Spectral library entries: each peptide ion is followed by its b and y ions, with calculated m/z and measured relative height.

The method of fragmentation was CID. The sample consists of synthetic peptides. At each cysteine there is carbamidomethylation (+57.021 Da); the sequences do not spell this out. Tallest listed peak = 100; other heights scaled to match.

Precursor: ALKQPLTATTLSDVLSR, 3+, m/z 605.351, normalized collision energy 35
175.119 | 2 = y1; 185.128 | 2 = b2; 262.151 | 30 = y2; 313.223 | 2 = b3; 326.213 | 2 = b6^2; 375.235 | 18 = y3; 376.737 | 2 = b7^2; 395.227 | 4 = y7^2
412.255 | 4 = b8^2; 441.282 | 7 = b4; 445.751 | 11 = y8^2; 462.779 | 12 = b9^2; 474.303 | 15 = y4; 496.275 | 7 = y9^2; 513.303 | 34 = b10^2; 531.793 | 5 = y10^2
538.335 | 6 = b5; 569.845 | 37 = b11^2; 582.317 | 6 = y11^2; 589.330 | 34 = y5; 613.361 | 5 = b12^2; 638.859 | 1 = y12^2; 651.419 | 6 = b6; 670.875 | 24 = b13^2
676.362 | 100 = y6; 687.385 | 5 = y13^2; 720.409 | 20 = b14^2; 751.415 | 4 = y14^2; 752.466 | 6 = b7; 776.951 | 58 = b15^2; 789.446 | 33 = y7; 815.462 | 9 = y15^2
820.467 | 16 = b16^2; 823.504 | 7 = b8; 890.494 | 13 = y8; 924.551 | 4 = b9; 991.542 | 4 = y9; 1025.599 | 3 = b10; 1062.579 | 2 = y10; 1163.627 | 1 = y11

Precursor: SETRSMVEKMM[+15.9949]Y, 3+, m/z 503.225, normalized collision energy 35
182.081 | 8 = y1; 217.082 | 10 = b2; 318.130 | 2 = b3; 329.117 | 3 = y2; 346.655 | 7 = b6^2; 396.189 | 6 = b7^2; 408.685 | 12 = y6^2; 460.157 | 7 = y3
474.231 | 3 = b4; 524.758 | 17 = b9^2; 561.263 | 3 = b5; 588.252 | 6 = y4; 590.278 | 4 = b10^2; 595.772 | 3 = y9^2; 646.296 | 100 = y10^2; 663.796 | 29 = b11^2
692.303 | 10 = b6; 710.817 | 2 = y11^2; 717.295 | 26 = y5; 791.372 | 3 = b7; 816.363 | 10 = y6; 920.414 | 1 = b8

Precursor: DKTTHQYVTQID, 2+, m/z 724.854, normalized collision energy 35
247.129 | 2 = y2; 375.187 | 2 = y3; 476.235 | 7 = y4; 487.241 | 1 = b8^2; 537.764 | 2 = b9^2; 552.770 | 2 = y9^2; 575.304 | 4 = y5; 583.283 | 10 = b5
601.794 | 47 = b10^2; 603.293 | 5 = y10^2; 658.336 | 100 = b11^2; 667.341 | 7 = y11^2; 711.342 | 5 = b6; 738.367 | 2 = y6; 866.425 | 3 = y7; 874.405 | 8 = b7
973.474 | 26 = b8; 1003.484 | 2 = y8; 1074.521 | 8 = b9; 1104.532 | 1 = y9; 1202.580 | 5 = b10; 1205.580 | 2 = y10

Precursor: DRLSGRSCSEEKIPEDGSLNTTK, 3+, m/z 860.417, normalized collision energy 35
349.208 | 4 = y3; 385.219 | 1 = b3; 418.211 | 1 = y8^2; 463.251 | 4 = y4; 510.238 | 1 = b9^2; 531.259 | 3 = y10^2; 574.759 | 16 = b10^2; 576.335 | 3 = y5
587.801 | 1 = y11^2; 639.281 | 16 = b11^2; 663.367 | 3 = y6; 685.374 | 6 = b6; 703.328 | 26 = b12^2; 720.389 | 47 = y7; 759.870 | 40 = b13^2; 772.406 | 9 = b7
780.891 | 7 = y14^2; 808.396 | 4 = b14^2; 824.407 | 6 = y15^2; 835.416 | 7 = y8; 872.918 | 30 = b15^2; 930.431 | 100 = b16^2; 932.437 | 3 = b8; 947.939 | 1 = y17^2
958.942 | 6 = b17^2; 964.458 | 4 = y9; 1002.458 | 4 = b18^2; 1019.469 | 11 = b9; 1025.989 | 7 = y18^2; 1059.000 | 9 = b19^2; 1061.511 | 51 = y10; 1098.016 | 13 = y20^2
1116.021 | 34 = b20^2; 1148.511 | 33 = b10; 1154.558 | 7 = y21^2; 1166.545 | 7 = b21^2; 1174.595 | 6 = y11; 1217.069 | 11 = b22^2; 1277.554 | 1 = b11; 1302.690 | 4 = y12
1431.733 | 3 = y13

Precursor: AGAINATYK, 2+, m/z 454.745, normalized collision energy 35
129.066 | 1 = b2; 147.113 | 3 = y1; 200.103 | 20 = b3; 310.176 | 9 = y2; 313.187 | 16 = b4; 355.198 | 4 = y6^2; 390.716 | 34 = y7^2; 411.224 | 14 = y3
419.227 | 10 = y8^2; 427.230 | 7 = b5; 482.261 | 15 = y4; 498.267 | 3 = b6; 596.304 | 100 = y5; 599.315 | 3 = b7; 709.388 | 49 = y6; 762.378 | 4 = b8
780.425 | 26 = y7; 837.446 | 11 = y8